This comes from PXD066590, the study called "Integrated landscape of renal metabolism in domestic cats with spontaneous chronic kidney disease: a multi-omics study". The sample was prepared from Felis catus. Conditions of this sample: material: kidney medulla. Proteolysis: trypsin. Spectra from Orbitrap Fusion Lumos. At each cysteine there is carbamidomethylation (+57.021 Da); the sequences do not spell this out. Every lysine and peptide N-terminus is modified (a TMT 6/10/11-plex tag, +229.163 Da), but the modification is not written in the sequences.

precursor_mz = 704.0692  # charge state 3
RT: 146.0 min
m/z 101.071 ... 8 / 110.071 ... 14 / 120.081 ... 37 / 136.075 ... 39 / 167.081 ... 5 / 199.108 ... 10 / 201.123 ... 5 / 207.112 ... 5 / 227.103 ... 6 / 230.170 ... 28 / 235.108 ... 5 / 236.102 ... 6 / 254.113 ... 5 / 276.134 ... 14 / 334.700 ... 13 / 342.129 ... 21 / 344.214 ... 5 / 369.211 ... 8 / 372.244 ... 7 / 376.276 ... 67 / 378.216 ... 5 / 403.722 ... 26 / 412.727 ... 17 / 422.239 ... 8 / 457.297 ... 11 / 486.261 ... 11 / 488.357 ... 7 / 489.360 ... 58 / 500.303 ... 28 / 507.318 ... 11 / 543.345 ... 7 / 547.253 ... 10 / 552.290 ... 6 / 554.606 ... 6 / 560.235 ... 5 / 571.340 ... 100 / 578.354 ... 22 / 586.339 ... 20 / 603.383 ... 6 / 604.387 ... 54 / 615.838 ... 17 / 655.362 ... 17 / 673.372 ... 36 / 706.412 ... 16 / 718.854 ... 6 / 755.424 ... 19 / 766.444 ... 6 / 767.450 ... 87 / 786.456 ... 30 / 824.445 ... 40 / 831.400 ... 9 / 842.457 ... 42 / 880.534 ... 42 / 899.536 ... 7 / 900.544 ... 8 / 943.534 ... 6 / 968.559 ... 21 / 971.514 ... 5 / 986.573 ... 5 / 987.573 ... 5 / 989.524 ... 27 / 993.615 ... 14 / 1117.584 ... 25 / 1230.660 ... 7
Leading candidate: AAQAPSSFQLLYDLK
Confidence in the match: 0.99
Alternative assignments: n/a
Modified residues: only the fixed ones
Formula: C92[13C]8H158N20[15N]2O27
Matched intensity: 63%
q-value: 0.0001
From protein: C-1-tetrahydrofolate synthase, cytoplasmic (MTHFD1, A0ABI8A560)
Residues: 805-819
Organism: Felis catus
Order not shown by the fragments: A1-A2, P5-S6
Identified fragments: {"101.071": "Q immonium", "120.081": "F immonium", "136.075": "Y immonium", "207.112": "int(SF-28)", "230.170": "tag ion", "235.108": "int(SF)", "276.134": "int(FQ)", "372.244": "b2", "376.276": "y1", "489.360": "y2", "500.303": "b3", "543.345": "a4", "547.253": "int(PSSFQ)", "571.340": "b4", "604.387": "y3", "755.424": "b6", "767.450": "y4", "824.445": "b7-18", "842.457": "b7", "880.534": "y5", "971.514": "b8-18", "989.524": "b8", "993.615": "y6", "1117.584": "b9", "1230.660": "b10"}